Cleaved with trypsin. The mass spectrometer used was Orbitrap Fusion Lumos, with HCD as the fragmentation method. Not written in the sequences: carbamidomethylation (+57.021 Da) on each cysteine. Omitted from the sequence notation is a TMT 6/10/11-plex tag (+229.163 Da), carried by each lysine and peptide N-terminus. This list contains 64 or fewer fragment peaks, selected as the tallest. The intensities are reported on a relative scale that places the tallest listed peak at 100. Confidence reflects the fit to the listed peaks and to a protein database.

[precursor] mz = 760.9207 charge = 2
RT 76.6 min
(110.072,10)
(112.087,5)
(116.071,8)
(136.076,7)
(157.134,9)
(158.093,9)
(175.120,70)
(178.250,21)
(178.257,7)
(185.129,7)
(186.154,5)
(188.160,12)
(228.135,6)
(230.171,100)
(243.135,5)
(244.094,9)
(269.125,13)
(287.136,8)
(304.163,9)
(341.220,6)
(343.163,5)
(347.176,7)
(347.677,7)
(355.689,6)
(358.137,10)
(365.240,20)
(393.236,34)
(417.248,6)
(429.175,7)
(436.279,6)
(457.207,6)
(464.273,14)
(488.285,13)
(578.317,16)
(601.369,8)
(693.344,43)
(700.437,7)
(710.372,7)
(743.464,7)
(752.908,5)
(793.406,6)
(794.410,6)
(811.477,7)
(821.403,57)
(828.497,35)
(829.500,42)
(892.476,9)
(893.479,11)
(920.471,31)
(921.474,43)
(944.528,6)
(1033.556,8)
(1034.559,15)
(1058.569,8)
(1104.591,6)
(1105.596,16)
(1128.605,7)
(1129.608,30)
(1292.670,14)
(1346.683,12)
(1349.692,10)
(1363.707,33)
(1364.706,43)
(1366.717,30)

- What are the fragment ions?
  [(175.120, "y1+ +R"), (304.163, "y2+ +E"), (417.248, "y3+ +I"), (488.285, "y4+ +A"), (601.369, "y5+ +I"), (700.437, "y6+ +V"), (828.497, "y7+ +Q"), (1128.605, "y10+ +AND"), (393.236, "b1+ +Y"), (464.273, "b2+ +A"), (578.317, "b3+ +N"), (693.344, "b4+ +D"), (821.403, "b5+ +Q"), (920.471, "b6+ +V"), (1033.556, "b7+ +I"), (1104.591, "b8+ +A"), (158.093, "y1-NH3+"), (287.136, "y2-NH3+"), (811.477, "y7-NH3+"), (365.240, "a1+"), (436.279, "a2+"), (793.406, "a5+"), (892.476, "a6+"), (157.134, "int(IA-CO)"), (185.129, "int(IA)"), (228.135, "int(QV)"), (243.135, "int(IE)"), (244.094, "int(DQ)"), (341.220, "int(QVI)"), (343.163, "int(DQV)"), (358.137, "int(NDQ)"), (429.175, "int(ANDQ)"), (457.207, "int(NDQV)"), (112.087, "immonium R-NH3"), (136.076, "immonium Y"), (230.171, "tag ion"), (794.410, "a5+ M+1")]

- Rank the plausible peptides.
  YANDQVIAIER (prob. 0.99)